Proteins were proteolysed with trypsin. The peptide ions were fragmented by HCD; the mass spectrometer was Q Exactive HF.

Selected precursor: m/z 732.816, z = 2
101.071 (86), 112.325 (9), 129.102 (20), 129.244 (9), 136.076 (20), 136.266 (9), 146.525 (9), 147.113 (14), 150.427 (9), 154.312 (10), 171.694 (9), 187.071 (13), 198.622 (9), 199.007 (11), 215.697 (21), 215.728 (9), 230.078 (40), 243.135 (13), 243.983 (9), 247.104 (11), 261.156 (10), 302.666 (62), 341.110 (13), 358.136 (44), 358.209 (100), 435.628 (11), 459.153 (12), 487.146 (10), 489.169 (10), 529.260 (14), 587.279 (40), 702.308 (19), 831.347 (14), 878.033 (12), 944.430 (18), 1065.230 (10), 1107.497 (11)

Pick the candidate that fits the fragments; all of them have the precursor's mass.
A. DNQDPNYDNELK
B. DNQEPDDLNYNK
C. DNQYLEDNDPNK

C (DNQYLEDNDPNK). Count the b and y ions that match: 4 for A, 5 for B and 10 for C.

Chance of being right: 99%
Marked peaks:
147.113,y1
261.156,y2
358.209,y3
587.279,y5
702.308,y6
831.347,y7
944.430,y8
1107.497,y9
230.078,b2
358.136,b3
129.102,y1-H2O
341.110,b3-NH3
243.135,int(LE)
101.071,imm. Q
136.076,imm. Y